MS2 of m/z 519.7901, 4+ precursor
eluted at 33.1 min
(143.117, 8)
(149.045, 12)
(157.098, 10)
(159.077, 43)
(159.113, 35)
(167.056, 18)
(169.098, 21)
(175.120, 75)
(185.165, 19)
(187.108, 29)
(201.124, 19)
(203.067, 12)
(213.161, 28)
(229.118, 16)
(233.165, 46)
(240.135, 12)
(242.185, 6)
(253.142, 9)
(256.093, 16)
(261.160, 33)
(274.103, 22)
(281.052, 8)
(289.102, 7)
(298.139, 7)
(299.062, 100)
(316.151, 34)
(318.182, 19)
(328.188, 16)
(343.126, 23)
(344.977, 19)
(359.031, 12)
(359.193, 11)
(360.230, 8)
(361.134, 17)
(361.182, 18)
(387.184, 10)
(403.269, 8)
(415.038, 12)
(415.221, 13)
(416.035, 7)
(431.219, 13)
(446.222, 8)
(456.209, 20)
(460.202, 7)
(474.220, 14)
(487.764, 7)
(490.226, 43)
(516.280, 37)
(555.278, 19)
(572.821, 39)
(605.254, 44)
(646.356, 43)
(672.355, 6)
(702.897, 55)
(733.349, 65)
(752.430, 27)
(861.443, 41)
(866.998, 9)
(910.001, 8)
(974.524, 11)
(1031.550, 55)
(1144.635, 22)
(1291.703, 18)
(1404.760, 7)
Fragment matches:
- int. SA, 159.077
- a2, 159.113
- b2-H2O, 169.098
- y1, 175.120
- int. LV-CO, 185.165
- b2, 187.108
- int. DL-CO, 201.124
- int. SD, 203.067
- int. LV, 213.161
- int. DL, 229.118
- int. LF-CO, 233.165
- b3-H2O, 240.135
- int. LK, 242.185
- int. ASD-H2O, 256.093
- int. LF, 261.160
- int. ASD, 274.103
- int. SDL-H2O, 298.139
- int. SDL, 316.151
- int. FLG, 318.182
- int. DLV, 328.188
- int. VLF, 360.230
- int. SASD, 361.134
- y3, 361.182
- int. SDLV, 415.221
- b5, 460.202
- y8++, 487.764
- y4, 490.226
- y9++, 516.280
- b6-H2O, 555.278
- y10++, 572.821
- y5, 605.254
- y11++, 646.356
- b7, 672.355
- y12++, 702.897
- y6, 733.349
- y13++, 752.430
- y7, 861.443
- y16++, 910.001
- y8, 974.524
- y9, 1031.550
- y10, 1144.635
- y11, 1291.703
Candidates: {"VSASDLVLFLGLKKDEADR": 0.99}
Mods: none
Molecular formula: C92H154N24O30
Calculated monoisotopic mass: 2075.1263 Da
Backbone bonds with an ion: 15 of 18
From protein: Uncharacterized protein (NITMOv2_0954, A0A0K2G8V4)
Protein's organism: Nitrospira moscoviensis
Observed mass: 2075.131 Da

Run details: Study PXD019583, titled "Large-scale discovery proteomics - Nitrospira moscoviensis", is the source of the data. Sample organism: Nitrospira moscoviensis. Recorded for this sample: strain: M-1; genome: NZ_CP011801.1; material: cells; medium: NOB mineral salts medium with nitrite; setting: membrane bioreactor, steady state; extract: membrane protein fraction (DDM solubilised). The proteins underwent trypsin digestion. Recorded on Q Exactive.